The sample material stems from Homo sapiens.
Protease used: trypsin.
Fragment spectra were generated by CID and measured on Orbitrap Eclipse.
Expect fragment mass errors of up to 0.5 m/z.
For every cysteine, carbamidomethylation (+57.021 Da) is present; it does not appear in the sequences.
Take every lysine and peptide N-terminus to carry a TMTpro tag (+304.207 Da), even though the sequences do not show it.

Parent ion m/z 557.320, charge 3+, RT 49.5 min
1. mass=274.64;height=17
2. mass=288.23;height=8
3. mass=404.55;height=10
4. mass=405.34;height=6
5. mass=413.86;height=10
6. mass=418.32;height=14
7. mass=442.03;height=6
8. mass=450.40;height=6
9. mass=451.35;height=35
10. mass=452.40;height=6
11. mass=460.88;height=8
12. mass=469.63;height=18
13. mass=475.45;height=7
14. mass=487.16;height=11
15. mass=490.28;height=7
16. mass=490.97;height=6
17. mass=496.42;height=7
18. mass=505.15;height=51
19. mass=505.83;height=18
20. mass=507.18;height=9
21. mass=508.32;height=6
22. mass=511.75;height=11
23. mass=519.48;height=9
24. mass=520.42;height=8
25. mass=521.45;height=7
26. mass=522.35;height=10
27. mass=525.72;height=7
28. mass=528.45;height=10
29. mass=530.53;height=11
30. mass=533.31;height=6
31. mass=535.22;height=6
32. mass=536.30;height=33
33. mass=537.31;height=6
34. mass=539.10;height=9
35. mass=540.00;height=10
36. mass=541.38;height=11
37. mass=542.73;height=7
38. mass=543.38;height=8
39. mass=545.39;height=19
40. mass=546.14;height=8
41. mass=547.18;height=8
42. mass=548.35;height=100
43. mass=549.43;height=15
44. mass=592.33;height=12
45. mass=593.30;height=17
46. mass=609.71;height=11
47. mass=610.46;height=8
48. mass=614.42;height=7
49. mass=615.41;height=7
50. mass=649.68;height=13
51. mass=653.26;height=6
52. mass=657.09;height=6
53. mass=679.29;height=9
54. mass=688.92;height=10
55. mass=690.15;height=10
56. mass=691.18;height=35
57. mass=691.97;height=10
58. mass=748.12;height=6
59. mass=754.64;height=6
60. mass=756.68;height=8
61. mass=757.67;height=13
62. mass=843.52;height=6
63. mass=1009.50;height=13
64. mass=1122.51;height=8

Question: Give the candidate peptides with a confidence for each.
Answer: ITCSGDALPK (prob. 0.99)

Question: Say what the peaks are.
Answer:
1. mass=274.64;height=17 n/a
2. mass=288.23;height=8 n/a
3. mass=404.55;height=10 n/a
4. mass=405.34;height=6 n/a
5. mass=413.86;height=10 n/a
6. mass=418.32;height=14 b1+
7. mass=442.03;height=6 n/a
8. mass=450.40;height=6 n/a
9. mass=451.35;height=35 y1+
10. mass=452.40;height=6 y1+ isotope
11. mass=460.88;height=8 b6-H2O++
12. mass=469.63;height=18 b6++
13. mass=475.45;height=7 n/a
14. mass=487.16;height=11 n/a
15. mass=490.28;height=7 n/a
16. mass=490.97;height=6 n/a
17. mass=496.42;height=7 n/a
18. mass=505.15;height=51 b7++
19. mass=505.83;height=18 n/a
20. mass=507.18;height=9 n/a
21. mass=508.32;height=6 n/a
22. mass=511.75;height=11 n/a
23. mass=519.48;height=9 b2+
24. mass=520.42;height=8 n/a
25. mass=521.45;height=7 n/a
26. mass=522.35;height=10 n/a
27. mass=525.72;height=7 n/a
28. mass=528.45;height=10 n/a
29. mass=530.53;height=11 n/a
30. mass=533.31;height=6 n/a
31. mass=535.22;height=6 n/a
32. mass=536.30;height=33 n/a
33. mass=537.31;height=6 n/a
34. mass=539.10;height=9 n/a
35. mass=540.00;height=10 n/a
36. mass=541.38;height=11 n/a
37. mass=542.73;height=7 n/a
38. mass=543.38;height=8 n/a
39. mass=545.39;height=19 n/a
40. mass=546.14;height=8 n/a
41. mass=547.18;height=8 n/a
42. mass=548.35;height=100 y2+
43. mass=549.43;height=15 y2+ isotope
44. mass=592.33;height=12 n/a
45. mass=593.30;height=17 n/a
46. mass=609.71;height=11 n/a
47. mass=610.46;height=8 b9++
48. mass=614.42;height=7 n/a
49. mass=615.41;height=7 n/a
50. mass=649.68;height=13 n/a
51. mass=653.26;height=6 n/a
52. mass=657.09;height=6 n/a
53. mass=679.29;height=9 b3+
54. mass=688.92;height=10 n/a
55. mass=690.15;height=10 n/a
56. mass=691.18;height=35 n/a
57. mass=691.97;height=10 n/a
58. mass=748.12;height=6 n/a
59. mass=754.64;height=6 n/a
60. mass=756.68;height=8 n/a
61. mass=757.67;height=13 n/a
62. mass=843.52;height=6 n/a
63. mass=1009.50;height=13 b7+
64. mass=1122.51;height=8 b8+

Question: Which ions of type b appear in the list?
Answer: b1, b2, b3, b6, b7, b8 and b9.

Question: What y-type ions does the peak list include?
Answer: y1 and y2.